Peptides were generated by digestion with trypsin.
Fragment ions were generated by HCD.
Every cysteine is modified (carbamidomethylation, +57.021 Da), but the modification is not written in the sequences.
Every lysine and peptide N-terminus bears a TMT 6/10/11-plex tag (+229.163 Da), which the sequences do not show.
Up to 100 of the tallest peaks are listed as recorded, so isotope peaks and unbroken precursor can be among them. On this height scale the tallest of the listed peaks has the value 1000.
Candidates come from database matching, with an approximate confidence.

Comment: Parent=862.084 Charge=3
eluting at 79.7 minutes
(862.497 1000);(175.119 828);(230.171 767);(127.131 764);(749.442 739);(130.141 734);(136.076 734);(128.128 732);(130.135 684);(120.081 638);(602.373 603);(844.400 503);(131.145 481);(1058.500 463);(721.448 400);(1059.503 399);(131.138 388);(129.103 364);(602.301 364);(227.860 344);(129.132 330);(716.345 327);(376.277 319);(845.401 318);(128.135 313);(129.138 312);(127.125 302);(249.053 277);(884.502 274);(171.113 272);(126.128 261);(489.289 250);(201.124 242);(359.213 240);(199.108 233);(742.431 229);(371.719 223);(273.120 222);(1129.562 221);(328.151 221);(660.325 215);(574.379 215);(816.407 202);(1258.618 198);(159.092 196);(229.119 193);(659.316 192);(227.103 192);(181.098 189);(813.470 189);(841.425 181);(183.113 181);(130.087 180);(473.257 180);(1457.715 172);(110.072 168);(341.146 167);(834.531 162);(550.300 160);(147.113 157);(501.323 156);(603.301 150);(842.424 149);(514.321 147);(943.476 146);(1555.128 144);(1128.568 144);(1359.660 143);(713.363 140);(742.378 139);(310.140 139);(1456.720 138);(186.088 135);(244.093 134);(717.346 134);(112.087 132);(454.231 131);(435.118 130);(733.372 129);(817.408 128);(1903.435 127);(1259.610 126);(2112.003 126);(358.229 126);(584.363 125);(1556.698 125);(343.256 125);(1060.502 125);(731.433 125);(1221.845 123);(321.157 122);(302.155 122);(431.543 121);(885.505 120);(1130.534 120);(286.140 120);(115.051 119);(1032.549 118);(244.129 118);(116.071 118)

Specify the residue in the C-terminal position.
Arginine (R)

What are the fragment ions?
112.087	imm(R-NH3)
120.081	imm(F)
126.128	reporter ion
127.125	reporter ion
127.131	reporter ion
128.128	reporter ion
128.135	reporter ion
129.132	reporter ion
129.138	reporter ion
130.135	reporter ion
130.141	reporter ion
131.138	reporter ion
131.145	reporter ion
136.076	imm(Y)
175.119	y1
230.171	cleaved tag
244.093	int. EGG
273.120	y2-NH3
286.140	int. VDA
310.140	int. PTE-H2O
328.151	int. PTE
359.213	b1
473.257	b2
550.300	y4
602.301	b3
603.301	b3 M+1
659.316	b4
713.363	y5
716.345	b5
717.346	b5 M+1
816.407	a6
817.408	a6 M+1
841.425	y6
842.424	y6 M+1
844.400	b6
845.401	b6 M+1
943.476	b7
1058.500	b8
1059.503	b8 M+1
1060.502	b8 M+2
1128.568	y9
2112.003	y19

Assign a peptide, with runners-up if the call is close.
1. ENEGGQVDAPTESSIQYFLDR, probability 99%

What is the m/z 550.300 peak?
Ion: y4. m/z: 550.300. Corresponds to the last 4 residues (FLDR), charge 1+.

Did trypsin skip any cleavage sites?
No missed sites.

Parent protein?
[Pyruvate dehydrogenase (acetyl-transferring)] kinase, mitochondrial (Pdk, P91622), residues 139 to 159.

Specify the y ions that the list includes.
y1, y4, y5, y6, y9 and y19.